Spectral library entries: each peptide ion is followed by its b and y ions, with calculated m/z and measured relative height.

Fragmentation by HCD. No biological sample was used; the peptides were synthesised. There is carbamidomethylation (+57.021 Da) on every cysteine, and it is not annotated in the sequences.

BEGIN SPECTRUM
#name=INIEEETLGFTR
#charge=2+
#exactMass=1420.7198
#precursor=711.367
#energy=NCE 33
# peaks
175.119 : 7 = y1, 228.134 : 100 = b2, 276.167 : 7 = y2, 341.218 : 11 = b3, 423.235 : 5 = y3, 470.261 : 3 = b4,
480.257 : 31 = y4, 593.341 : 15 = y5, 599.304 : 1 = b5, 694.388 : 28 = y6, 823.431 : 35 = y7, 952.473 : 67 = y8,
1081.516 : 78 = y9, 1194.600 : 45 = y10, 1308.643 : 11 = y11
END SPECTRUM

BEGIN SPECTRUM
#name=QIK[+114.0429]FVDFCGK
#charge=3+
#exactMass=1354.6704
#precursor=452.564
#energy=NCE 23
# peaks
147.113 : 1 = y1, 204.134 : 5 = y2, 242.150 : 4 = b2, 256.120 : 3 = y4++, 313.634 : 6 = y5++, 316.182 : 2 = b4++,
363.168 : 7 = y6++, 364.165 : 16 = y3, 365.716 : 3 = b5++, 423.229 : 1 = b6++, 436.702 : 1 = y7++, 484.288 : 2 = b3,
511.233 : 30 = y4, 557.771 : 8 = y8++, 626.260 : 100 = y5, 631.356 : 4 = b4, 725.329 : 14 = y6, 872.397 : 2 = y7
END SPECTRUM

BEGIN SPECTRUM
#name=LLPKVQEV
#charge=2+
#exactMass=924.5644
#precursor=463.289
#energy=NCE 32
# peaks
118.086 : 11 = y1, 227.175 : 20 = b2, 247.129 : 3 = y2, 350.205 : 28 = y6++, 375.187 : 8 = y3, 474.256 : 6 = y4,
602.351 : 8 = y5, 699.404 : 100 = y6, 812.488 : 2 = y7
END SPECTRUM

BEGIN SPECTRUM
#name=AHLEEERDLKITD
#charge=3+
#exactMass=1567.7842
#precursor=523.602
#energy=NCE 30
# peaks
134.045 : 20 = y1, 209.103 : 91 = b2, 235.092 : 46 = y2, 322.187 : 18 = b3, 348.177 : 3 = y3, 355.161 : 3 = b6++,
451.230 : 5 = b4, 490.725 : 7 = b8++, 495.267 : 25 = y8++, 547.267 : 6 = b9++, 559.788 : 7 = y9++, 580.273 : 10 = b5,
589.356 : 3 = y5, 611.315 : 26 = b10++, 624.309 : 32 = y10++, 667.857 : 11 = b11++, 680.851 : 100 = y11++, 718.381 : 3 = b12++,
749.381 : 8 = y12++, 1093.527 : 5 = b9
END SPECTRUM

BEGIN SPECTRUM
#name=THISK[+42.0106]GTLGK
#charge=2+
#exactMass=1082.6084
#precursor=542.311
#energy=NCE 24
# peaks
147.113 : 4 = y1, 204.134 : 14 = y2, 239.114 : 100 = b2, 317.218 : 5 = y3, 352.198 : 38 = b3, 418.266 : 2 = y4,
439.230 : 3 = b4, 475.287 : 9 = y5, 491.788 : 42 = y9++, 609.336 : 4 = b5, 645.393 : 6 = y6, 666.357 : 2 = b6,
732.425 : 54 = y7, 767.405 : 4 = b7, 845.509 : 87 = y8, 880.489 : 6 = b8, 937.510 : 5 = b9
END SPECTRUM